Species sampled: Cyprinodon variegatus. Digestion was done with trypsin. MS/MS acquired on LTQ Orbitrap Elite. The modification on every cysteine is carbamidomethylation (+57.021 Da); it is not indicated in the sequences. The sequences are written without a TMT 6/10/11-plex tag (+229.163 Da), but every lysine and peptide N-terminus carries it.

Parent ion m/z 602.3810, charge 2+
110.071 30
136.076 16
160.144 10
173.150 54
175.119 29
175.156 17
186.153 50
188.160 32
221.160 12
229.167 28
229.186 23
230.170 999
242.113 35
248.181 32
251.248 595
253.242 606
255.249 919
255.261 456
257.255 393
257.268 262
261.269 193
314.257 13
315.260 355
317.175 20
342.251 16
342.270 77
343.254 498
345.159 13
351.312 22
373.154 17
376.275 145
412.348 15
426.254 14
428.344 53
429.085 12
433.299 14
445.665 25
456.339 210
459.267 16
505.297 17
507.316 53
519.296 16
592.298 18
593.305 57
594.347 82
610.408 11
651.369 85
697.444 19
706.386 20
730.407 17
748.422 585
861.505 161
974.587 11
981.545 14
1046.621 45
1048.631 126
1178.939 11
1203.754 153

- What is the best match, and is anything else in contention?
  ILPGSMK
Estimated probability: 99%

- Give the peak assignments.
  y1 +K (376.275); y2 +M (507.316); y3 +S (594.347); y4 +G (651.369); y5 +P (748.422); y6 +L (861.505); b1 +I (343.254); b2 +L (456.339); b4 +PG (610.408); b5 +S (697.444); y5-H2O (730.407); a1 (315.260); a2 (428.344); prec (1203.754); PGS internal (242.113); PGSM internal (373.154); whole tag (230.170)

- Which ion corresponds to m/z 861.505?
  At m/z 861.505: y6, corresponding to the last 6 residues (LPGSMK), charge 1+.

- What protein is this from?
  Alanine--tRNA ligase (AARS, A0A3Q2FR60), residues 15 to 21.